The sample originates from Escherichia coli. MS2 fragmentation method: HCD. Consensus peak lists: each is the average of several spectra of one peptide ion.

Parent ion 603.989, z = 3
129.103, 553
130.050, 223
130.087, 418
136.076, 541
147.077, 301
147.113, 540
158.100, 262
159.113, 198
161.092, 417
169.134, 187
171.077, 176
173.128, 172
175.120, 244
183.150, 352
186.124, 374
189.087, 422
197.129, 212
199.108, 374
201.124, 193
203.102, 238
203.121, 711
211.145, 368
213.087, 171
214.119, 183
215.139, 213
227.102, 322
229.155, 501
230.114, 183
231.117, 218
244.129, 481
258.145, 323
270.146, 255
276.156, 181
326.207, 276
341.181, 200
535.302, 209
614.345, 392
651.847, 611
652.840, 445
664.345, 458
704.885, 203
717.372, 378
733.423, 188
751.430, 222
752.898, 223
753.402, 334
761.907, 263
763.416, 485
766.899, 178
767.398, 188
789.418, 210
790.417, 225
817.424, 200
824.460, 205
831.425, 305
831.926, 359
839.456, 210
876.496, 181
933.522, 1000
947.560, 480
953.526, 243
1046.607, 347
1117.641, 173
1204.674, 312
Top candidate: TSVNGFSALGLVEMTRK
Confidence in the match: 0.99
Calculated monoisotopic mass: 1808.9455 Da | Cleavages seen: 12 of 16 | Protein match: Ribonuclease G (rng, P0A9J0) | Location: 375-391 | Protein's organism: Escherichia coli
Ion assignments:
| m/z | ion |
|---|---|
| 129.10 | y1-H2O |
| 130.09 | y1-NH3 |
| 147.11 | y1 |
| 161.09 | a2 |
| 171.08 | b2-H2O |
| 189.09 | b2 |
| 270.15 | b3-H2O |
| 535.30 | y4 |
| 664.35 | y5 |
| 704.89 | y13^2 |
| 752.90 | y14-H2O^2 |
| 753.40 | y14-H2O^2 13C |
| 761.91 | y14^2 |
| 763.42 | y6 |
| 876.50 | y7 |
| 933.52 | y8 |
| 1046.61 | y9 |
| 1117.64 | y10 |
| 1204.67 | y11 |